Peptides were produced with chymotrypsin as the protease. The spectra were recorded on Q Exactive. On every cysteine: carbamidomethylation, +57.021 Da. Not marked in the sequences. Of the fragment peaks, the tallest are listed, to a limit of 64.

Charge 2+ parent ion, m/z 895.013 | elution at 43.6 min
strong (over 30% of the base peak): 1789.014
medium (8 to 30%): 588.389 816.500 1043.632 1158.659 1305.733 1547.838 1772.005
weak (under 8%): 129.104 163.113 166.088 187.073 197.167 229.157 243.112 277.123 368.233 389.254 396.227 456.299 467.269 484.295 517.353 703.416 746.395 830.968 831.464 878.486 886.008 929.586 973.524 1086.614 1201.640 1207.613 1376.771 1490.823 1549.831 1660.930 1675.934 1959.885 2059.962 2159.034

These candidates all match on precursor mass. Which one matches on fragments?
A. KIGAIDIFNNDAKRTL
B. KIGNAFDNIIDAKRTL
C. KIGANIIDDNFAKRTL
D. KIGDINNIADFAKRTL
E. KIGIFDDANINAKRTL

Final answer: B, KIGNAFDNIIDAKRTL. b and y ions matched in the spectrum: 10 for A, 19 for B, 10 for C, 8 for D and 8 for E.

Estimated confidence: 99%
Marked peaks:
m/z 1789.014: parent
m/z 1547.838: y14
m/z 588.389: y5
m/z 1305.733: y11
m/z 1043.632: y9
m/z 1158.659: y10
m/z 816.500: y7
m/z 1376.771: y12
m/z 703.416: y6
m/z 746.395: b7
m/z 1201.640: b11
m/z 389.254: y3
m/z 1490.823: y13
m/z 929.586: y8
m/z 1660.930: y15
m/z 886.008: parent-H2O²⁺
m/z 517.353: y4
m/z 1086.614: b10
m/z 396.227: b4-NH3
m/z 467.269: b5-NH3
m/z 484.295: b5
m/z 187.073: internal-DA
m/z 973.524: b9
m/z 456.299: y8-H2O²⁺
m/z 830.968: y15²⁺
m/z 243.112: internal-GNA